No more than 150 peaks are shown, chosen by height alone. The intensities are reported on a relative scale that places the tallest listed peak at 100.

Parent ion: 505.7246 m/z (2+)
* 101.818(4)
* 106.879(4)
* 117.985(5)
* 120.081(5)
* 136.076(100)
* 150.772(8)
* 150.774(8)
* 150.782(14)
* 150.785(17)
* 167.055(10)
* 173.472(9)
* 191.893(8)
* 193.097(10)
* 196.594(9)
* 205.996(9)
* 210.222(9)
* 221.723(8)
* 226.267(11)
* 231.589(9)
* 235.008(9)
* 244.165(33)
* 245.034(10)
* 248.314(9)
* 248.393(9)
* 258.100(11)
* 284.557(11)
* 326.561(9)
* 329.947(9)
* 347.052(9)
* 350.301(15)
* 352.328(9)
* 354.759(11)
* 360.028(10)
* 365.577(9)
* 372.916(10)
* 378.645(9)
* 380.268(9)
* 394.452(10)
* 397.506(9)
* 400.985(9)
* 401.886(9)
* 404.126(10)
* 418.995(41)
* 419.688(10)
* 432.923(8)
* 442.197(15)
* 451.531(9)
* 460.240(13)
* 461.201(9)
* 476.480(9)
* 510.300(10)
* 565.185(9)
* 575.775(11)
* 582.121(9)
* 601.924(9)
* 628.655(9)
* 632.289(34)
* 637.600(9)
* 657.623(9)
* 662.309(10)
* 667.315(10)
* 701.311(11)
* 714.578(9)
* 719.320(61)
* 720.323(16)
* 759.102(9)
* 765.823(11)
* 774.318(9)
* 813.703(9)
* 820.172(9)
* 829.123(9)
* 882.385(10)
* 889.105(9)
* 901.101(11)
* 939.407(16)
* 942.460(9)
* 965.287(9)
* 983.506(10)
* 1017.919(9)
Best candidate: AGYSGDDTPK, confident
Mods: none
Elemental formula: C42H63N11O18
Calculated mass: 1009.4353 Da
Mass error: -0.6 ppm
Explained intensity: 31%
Backbone bonds with an ion: 6 of 9
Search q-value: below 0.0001
Protein: Actin-related protein (CHLRE_06g249200v5, A0A2K3DLT7)
Protein's organism: Chlamydomonas reinhardtii
Observed mass: 1009.435 Da
Order not fixed by the main ion series: G5-D6, D7-T8, P9-K10
Labelled peaks: 136.076 (immonium Y), 244.165 (y2), 460.240 (y4), 461.201 (y9-H2O^2+), 632.289 (y6), 701.311 (y7-H2O), 719.320 (y7), 720.323 (y7 M+1), 882.385 (y8), 939.407 (y9)

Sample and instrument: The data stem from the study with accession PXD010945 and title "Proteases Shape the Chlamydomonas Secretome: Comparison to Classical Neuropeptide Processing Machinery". The analysed material came from Chlamydomonas reinhardtii. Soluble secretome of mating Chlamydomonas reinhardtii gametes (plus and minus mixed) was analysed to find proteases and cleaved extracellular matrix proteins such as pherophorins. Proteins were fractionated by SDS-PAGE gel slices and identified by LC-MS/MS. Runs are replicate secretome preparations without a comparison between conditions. The sample: material: soluble secretome of mating gametes; extract: SDS-PAGE gel slice, tryptic digest. The peptides come from proteins digested with trypsin. Acquisition was done on Orbitrap Fusion.